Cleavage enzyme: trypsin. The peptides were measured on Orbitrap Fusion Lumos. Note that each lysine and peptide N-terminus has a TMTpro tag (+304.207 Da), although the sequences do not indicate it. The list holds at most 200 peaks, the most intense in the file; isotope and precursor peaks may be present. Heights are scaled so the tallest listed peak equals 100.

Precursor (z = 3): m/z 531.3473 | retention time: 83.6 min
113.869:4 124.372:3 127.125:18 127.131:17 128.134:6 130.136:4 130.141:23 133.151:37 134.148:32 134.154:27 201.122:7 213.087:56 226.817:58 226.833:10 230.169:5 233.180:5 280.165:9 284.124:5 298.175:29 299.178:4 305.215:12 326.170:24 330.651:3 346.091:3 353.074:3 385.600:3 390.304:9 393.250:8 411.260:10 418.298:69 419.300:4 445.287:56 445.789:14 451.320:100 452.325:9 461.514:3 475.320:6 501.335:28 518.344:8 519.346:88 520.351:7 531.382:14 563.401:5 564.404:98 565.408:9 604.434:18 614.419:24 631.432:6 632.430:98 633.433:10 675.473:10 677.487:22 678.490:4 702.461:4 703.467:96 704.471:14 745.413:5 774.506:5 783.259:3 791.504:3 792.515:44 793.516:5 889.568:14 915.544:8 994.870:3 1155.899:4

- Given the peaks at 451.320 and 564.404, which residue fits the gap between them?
  A difference of 113.084 is observed; it matches leucine or isoleucine (L/I), residue mass 113.084.

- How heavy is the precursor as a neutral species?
  1591.020 Da, from (m/z − 1.00728) × 3.

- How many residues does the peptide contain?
  Residue count: 9.

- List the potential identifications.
  LTIAPN[+0.9840]LLK
P(correct): 99%

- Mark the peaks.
  127.125 is tag reporter, 127.131 is tag reporter, 128.134 is tag reporter, 130.136 is tag reporter, 130.141 is tag reporter, 133.151 is tag reporter, 134.148 is tag reporter, 134.154 is tag reporter, 213.087 is internal-PN[+0.9840], 284.124 is internal-APN[+0.9840], 305.215 is whole tag, 326.170 is internal-PN[+0.9840]L, 390.304 is a1, 418.298 is b1, 419.300 is b1 13C, 445.287 is y5^2+, 445.789 is y5^2+ 13C, 451.320 is y1, 452.325 is y1 13C, 501.335 is b2-H2O, 519.346 is b2, 520.351 is b2 13C, 564.404 is y2, 565.408 is y2 13C, 604.434 is a3, 614.419 is b3-H2O, 632.430 is b3, 633.433 is b3 13C, 675.473 is a4, 677.487 is y3, 678.490 is y3 13C, 703.467 is b4, 704.471 is b4 13C, 774.506 is y4-H2O, 792.515 is y4, 793.516 is y4 13C, 889.568 is y5, 915.544 is b6

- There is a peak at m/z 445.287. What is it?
  The identity of the m/z 445.287 peak is y5^2+: the last 5 residues (PNLLK), charge 2+.

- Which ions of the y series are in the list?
  y1, y2, y3, y4 and y5.